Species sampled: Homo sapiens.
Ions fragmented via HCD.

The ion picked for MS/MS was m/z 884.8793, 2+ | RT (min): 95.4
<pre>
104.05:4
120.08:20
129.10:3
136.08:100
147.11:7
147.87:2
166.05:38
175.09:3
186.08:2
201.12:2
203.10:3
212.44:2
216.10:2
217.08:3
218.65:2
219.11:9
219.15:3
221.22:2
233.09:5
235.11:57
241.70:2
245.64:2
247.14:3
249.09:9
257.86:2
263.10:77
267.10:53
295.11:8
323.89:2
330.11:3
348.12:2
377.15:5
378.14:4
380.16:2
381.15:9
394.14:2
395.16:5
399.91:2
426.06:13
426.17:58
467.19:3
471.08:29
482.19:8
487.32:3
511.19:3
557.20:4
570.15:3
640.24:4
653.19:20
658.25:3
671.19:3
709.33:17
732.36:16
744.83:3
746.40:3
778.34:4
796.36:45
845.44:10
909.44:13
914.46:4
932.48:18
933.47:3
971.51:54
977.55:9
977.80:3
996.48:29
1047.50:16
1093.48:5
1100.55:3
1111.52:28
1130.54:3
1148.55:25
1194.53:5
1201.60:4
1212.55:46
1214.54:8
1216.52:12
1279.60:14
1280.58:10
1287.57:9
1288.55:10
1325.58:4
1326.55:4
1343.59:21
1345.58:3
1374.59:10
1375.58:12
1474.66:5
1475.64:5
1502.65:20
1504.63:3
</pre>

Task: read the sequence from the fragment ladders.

The precursor m/z of 884.8793 at charge 2+ translates to a neutral mass of 1767.744 Da.

y series read C-terminus first; origin at water plus a proton (19.018):
y1 166.05: +147.03 = M(+15.99)
y2 267.10: +101.05 = T
y3 395.16: +128.06 = Q
y4 482.19: +87.03 = S
y6 709.33: +227.14 = a gap, perhaps A + R, or L/I + N, or Q + V
y7 796.36: +87.03 = S
y8 909.44: +113.08 = L/I
y9 996.48: +87.04 = S
y11 1212.55: +216.07 = a gap, perhaps D + T, or E + S
y12 1343.59: +131.04 = M
Spacing between the final y ion and MH+: 425.16 = an open gap

b ions: N-terminus first, starting mass one proton (1.007):
b2 263.10: +262.09 = a gap, perhaps D + F, or M + M
b3 426.17: +163.07 = Y
b4 557.20: +131.03 = M
b5 658.25: +101.05 = T
b ion 1216.52: +558.27 = an open gap
b ion 1287.57: +71.05 = A
b ion 1374.59: +87.02 = S
b ion 1502.65: +128.06 = Q
The last b ion falls 248.09 short of MH+ minus water, which corresponds to a gap, perhaps M(+15.99) + T

Across the two ladders, b 658.25 to the complement of y 996.48: 115.03 = D
Across the two ladders, b 1216.52 to the complement of y 709.33: 156.09 = R

Sequence with mass gaps: <gap 262.09>YMTDSLSRASQTM(+15.99). Mass does not tell L from I, so L stands for either.

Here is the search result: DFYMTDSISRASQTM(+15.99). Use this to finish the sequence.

- DF: calculated 262.095, observed 262.09
Calculated mass 1767.744 Da; observed 1767.744 Da.

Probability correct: 0.99
Ion assignments: 104.05 immonium M | 120.08 immonium F | 136.08 immonium Y | 166.05 y1 | 201.12 int SI | 203.10 y2-64 | 216.10 int SQ | 217.08 int TD | 233.09 int MT | 235.11 a2 | 249.09 y2-18 | 263.10 b2 | 267.10 y2 | 295.11 int YM | 330.11 int MTD-18 | 348.12 int MTD | 377.15 y3-18 | 395.16 y3 | 426.17 b3 | 482.19 y4 | 557.20 b4 | 640.24 b5-18 | 658.25 b5 | 709.33 y6 | 732.36 y7-64 | 744.83 y13-18(2+) | 778.34 y7-18 | 796.36 y7 | 845.44 y8-64 | 909.44 y8 | 932.48 y9-64 | 996.48 y9 | 1047.50 y10-64 | 1093.48 y10-18 | 1148.55 y11-64 | 1194.53 y11-18 | 1212.55 y11 | 1216.52 b10 | 1279.60 y12-64 | 1287.57 b11 | 1325.58 y12-18 | 1326.55 y12-17 | 1343.59 y12 | 1374.59 b12 | 1375.58 b12 13C | 1474.66 a13 | 1502.65 b13